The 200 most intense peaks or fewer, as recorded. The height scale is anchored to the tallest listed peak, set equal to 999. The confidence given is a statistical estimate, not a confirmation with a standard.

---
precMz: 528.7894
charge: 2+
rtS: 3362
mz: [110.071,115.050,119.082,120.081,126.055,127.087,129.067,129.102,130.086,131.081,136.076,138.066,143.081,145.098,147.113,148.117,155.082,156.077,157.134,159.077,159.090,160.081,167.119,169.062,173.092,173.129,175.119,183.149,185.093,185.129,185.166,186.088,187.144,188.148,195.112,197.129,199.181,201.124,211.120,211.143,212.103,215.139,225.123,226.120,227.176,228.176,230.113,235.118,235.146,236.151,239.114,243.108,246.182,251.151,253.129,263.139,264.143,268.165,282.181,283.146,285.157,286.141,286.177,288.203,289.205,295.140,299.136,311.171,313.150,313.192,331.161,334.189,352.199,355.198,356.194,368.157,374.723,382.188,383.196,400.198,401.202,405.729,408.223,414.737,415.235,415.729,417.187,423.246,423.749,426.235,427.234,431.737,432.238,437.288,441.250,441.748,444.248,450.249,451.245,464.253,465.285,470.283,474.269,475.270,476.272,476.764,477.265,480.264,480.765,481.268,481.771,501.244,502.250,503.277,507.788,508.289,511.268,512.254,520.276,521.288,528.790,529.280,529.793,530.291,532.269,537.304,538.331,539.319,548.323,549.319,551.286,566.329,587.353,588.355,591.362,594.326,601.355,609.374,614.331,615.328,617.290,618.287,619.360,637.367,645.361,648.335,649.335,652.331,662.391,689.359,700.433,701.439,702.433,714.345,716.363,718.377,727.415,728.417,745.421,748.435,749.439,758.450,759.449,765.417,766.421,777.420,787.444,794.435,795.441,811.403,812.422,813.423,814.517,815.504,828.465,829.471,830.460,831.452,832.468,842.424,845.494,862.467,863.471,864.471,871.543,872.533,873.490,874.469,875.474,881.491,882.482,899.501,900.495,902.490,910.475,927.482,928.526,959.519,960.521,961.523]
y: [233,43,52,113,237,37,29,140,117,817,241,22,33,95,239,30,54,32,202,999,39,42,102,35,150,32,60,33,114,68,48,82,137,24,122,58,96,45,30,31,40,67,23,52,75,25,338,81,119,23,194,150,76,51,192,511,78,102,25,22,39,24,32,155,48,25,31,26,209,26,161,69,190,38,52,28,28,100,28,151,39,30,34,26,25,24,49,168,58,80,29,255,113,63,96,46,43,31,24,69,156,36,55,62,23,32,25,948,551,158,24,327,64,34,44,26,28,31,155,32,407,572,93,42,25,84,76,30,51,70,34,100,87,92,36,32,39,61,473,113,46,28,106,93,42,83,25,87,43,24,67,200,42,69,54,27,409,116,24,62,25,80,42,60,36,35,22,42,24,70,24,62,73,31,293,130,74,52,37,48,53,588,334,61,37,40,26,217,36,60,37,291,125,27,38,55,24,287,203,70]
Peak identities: 129.102 y1-H2O, 130.086 y1-NH3, 136.076 immonium Y, 147.113 y1, 148.117 y1 iso1, 167.119 a2, 195.112 b2, 246.182 y2, 431.737 y7^2+, 432.238 y7^2+ iso1, 480.264 y8^2+, 480.765 y8^2+ iso1, 481.268 y8^2+ iso2, 481.771 y8^2+ iso3, 520.276 b5, 528.790 precursor^2+, 537.304 y4, 551.286 int(PPLDQ), 617.290 int(PLDQY), 648.335 b6, 649.335 b6 iso1, 652.331 y5, 714.345 int(PPLDQY), 716.363 int(PLDQYV), 765.417 y6, 766.421 y6 iso1, 811.403 b7, 862.467 y7, 863.471 y7 iso1, 864.471 y7 iso2, 910.475 b8, 959.519 y8, 960.521 y8 iso1, 961.523 y8 iso2
Ranking:
1. PPPLDQYVK, secure
Chemical formula: C50H77N11O14
Precursor mass error: -0.9 ppm
Share of listed intensity explained: 28%
Bond coverage: 8 of 8
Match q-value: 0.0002
Protein match: Putative lipid scramblase CLPTM1 (Clptm1, Q8VBZ3)
Neutral mass: 1055.564 Da
Cleavage: one end was not made by the enzyme

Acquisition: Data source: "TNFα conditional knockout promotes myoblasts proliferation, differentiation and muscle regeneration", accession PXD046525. Source species: Mus musculus. Sample conditions: material: primary myoblasts; genotype: floxed control (Tnf flox); time: 2 days differentiation; extract: cytoplasmic protein fraction. Proteins were proteolysed with trypsin. The instrument was Orbitrap Exploris 480, and the fragmentation method was HCD.